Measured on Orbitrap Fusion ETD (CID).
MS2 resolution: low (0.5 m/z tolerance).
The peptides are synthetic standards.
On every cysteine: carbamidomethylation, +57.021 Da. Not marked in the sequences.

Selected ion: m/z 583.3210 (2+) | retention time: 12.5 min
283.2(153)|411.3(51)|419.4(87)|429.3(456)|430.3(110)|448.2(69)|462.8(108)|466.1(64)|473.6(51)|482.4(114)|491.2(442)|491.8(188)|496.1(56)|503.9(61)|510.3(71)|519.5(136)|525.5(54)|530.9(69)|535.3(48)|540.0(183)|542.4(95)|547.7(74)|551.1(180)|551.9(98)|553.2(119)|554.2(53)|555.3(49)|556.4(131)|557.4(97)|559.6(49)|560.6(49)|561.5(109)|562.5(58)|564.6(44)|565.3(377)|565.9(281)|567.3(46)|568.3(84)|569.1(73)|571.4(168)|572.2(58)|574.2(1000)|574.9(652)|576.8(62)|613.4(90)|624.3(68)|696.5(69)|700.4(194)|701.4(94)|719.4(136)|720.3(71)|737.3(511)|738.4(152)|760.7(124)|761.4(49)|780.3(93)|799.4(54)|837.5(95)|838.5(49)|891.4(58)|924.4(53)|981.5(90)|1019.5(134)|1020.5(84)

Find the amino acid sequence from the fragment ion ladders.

The precursor's neutral mass is 1164.627 Da, given m/z 583.3210 and charge 2+.

In the y series, reading runs from the C-terminus and begins at water plus a proton (19.018):
y? 429.3: +410.3 = unidentified residues
y? 542.4: +113.1 = L/I
y? 613.4: +71.0 = A
y? 700.4: +87.0 = S
y? 837.5: +137.1 = H
y? 924.4: +86.9 = S
y? 981.5: +57.1 = G
From the last y ion up to MH+: 184.1 = perhaps A + L/I, or P + S (order unknown)

The b series is read from the N-terminus and starts from a proton (1.007):
b? 466.1: +465.1 = unidentified residues
b? 553.2: +87.1 = S
b? 624.3: +71.1 = A
b? 737.3: +113.0 = L/I
b? 891.4: +154.1 = perhaps G + P (order unknown)
b? 1019.5: +128.1 = K/Q
What remains between the final b ion and the whole peptide (MH+, less water)? 128.1 = K/Q

Sequence with mass gaps: (184.1 Da)GSHSAL(154.1 Da)(K/Q)(K/Q). Each L may be isoleucine.

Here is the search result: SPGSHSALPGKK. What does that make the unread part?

Gap 184.1 -> SP (184.085)
Gap 154.1 -> PG (154.074)
Its calculated mass is 1164.625 Da, and the precursor gives 1164.627.

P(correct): 99%
Annotated peaks: 429.3 = y4; 542.4 = y5 +L; 613.4 = y6 +A; 700.4 = y7 +S; 837.5 = y8 +H; 419.4 = y8++; 924.4 = y9 +S; 462.8 = y9++; 981.5 = y10 +G; 491.2 = y10++; 540.0 = y11++ +P; 466.1 = b5; 553.2 = b6 +S; 624.3 = b7 +A; 737.3 = b8 +L; 891.4 = b10 +PG; 1019.5 = b11 +K; 411.3 = y4-H2O; 448.2 = b5-H2O; 535.3 = b6-H2O; 719.4 = b8-H2O; 574.2 = prec-H2O++; 430.3 = y4 iso1; 554.2 = b6 iso1; 701.4 = y7 iso1; 720.3 = b8-H2O iso1; 738.4 = b8 iso1; 838.5 = y8 iso1; 1020.5 = b11 iso1